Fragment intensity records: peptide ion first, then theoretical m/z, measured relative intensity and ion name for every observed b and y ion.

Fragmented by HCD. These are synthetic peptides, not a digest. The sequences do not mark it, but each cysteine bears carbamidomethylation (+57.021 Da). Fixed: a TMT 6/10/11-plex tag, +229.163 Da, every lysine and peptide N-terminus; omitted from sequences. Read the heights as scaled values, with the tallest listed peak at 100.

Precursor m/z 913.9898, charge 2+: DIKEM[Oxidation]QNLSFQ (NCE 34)
<peaks>
MZ 147.076 INT 89 = y1
MZ 294.145 INT 55 = y2
MZ 345.197 INT 100 = b1
MZ 381.177 INT 8 = y3
MZ 458.281 INT 26 = b2
MZ 546.312 INT 11 = b5++
MZ 610.341 INT 18 = b6++
MZ 667.363 INT 100 = b7++
MZ 723.905 INT 32 = b8++
MZ 767.421 INT 55 = b9++
MZ 815.539 INT 16 = b3
MZ 840.955 INT 11 = b10++
MZ 944.582 INT 26 = b4
</peaks>

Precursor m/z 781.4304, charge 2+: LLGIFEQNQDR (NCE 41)
<peaks>
MZ 175.119 INT 100 = y1
MZ 290.146 INT 7 = y2
MZ 343.254 INT 91 = b1
MZ 418.204 INT 7 = y3
MZ 456.338 INT 34 = b2
MZ 513.360 INT 74 = b3
MZ 532.247 INT 8 = y4
MZ 626.444 INT 52 = b4
MZ 660.306 INT 23 = y5
MZ 773.512 INT 21 = b5
MZ 789.349 INT 6 = y6
MZ 902.555 INT 14 = b6
MZ 936.417 INT 11 = y7
MZ 1030.613 INT 3 = b7
MZ 1049.501 INT 4 = y8
MZ 1106.522 INT 18 = y9
MZ 1144.656 INT 2 = b8
MZ 1219.607 INT 17 = y10
</peaks>

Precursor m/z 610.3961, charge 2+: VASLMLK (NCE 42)
<peaks>
MZ 329.239 INT 100 = b1
MZ 376.276 INT 90 = y1
MZ 400.276 INT 57 = b2
MZ 487.308 INT 82 = b3
MZ 489.360 INT 51 = y2
MZ 600.392 INT 67 = b4
MZ 620.400 INT 46 = y3
MZ 731.432 INT 54 = b5
MZ 733.484 INT 15 = y4
MZ 820.516 INT 21 = y5
MZ 844.516 INT 16 = b6
MZ 891.553 INT 34 = y6
</peaks>

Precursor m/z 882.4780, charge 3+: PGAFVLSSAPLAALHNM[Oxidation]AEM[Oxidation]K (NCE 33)
<peaks>
MZ 376.276 INT 47 = y1
MZ 455.282 INT 26 = b3
MZ 523.311 INT 21 = y2
MZ 561.268 INT 100 = y7++
MZ 602.350 INT 26 = b4
MZ 617.810 INT 13 = y8++
MZ 652.354 INT 21 = y3
MZ 653.328 INT 16 = y9++
MZ 688.847 INT 11 = y10++
MZ 701.418 INT 42 = b5
MZ 723.391 INT 26 = y4
MZ 793.915 INT 26 = y12++
MZ 814.502 INT 37 = b6
MZ 831.482 INT 47 = b15++
MZ 870.426 INT 29 = y5
MZ 888.504 INT 58 = b16++
MZ 901.534 INT 13 = b7
MZ 962.022 INT 24 = b17++
MZ 984.469 INT 45 = y6
MZ 988.567 INT 29 = b8
MZ 1059.604 INT 95 = b9
MZ 1121.528 INT 24 = y7
MZ 1269.740 INT 11 = b11
MZ 1411.815 INT 13 = b13
MZ 1524.899 INT 29 = b14
</peaks>

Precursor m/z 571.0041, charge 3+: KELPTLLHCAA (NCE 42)
<peaks>
MZ 161.092 INT 1 = y2
MZ 294.218 INT 3 = b1++
MZ 321.123 INT 6 = y3
MZ 358.739 INT 34 = b2++
MZ 415.281 INT 39 = b3++
MZ 458.182 INT 3 = y4
MZ 463.807 INT 15 = b4++
MZ 514.331 INT 100 = b5++
MZ 570.873 INT 57 = b6++
MZ 587.428 INT 3 = b1
MZ 627.415 INT 13 = b7++
MZ 716.471 INT 6 = b2
MZ 829.555 INT 7 = b3
MZ 1027.655 INT 5 = b5
MZ 1140.739 INT 4 = b6
MZ 1253.823 INT 1 = b7
</peaks>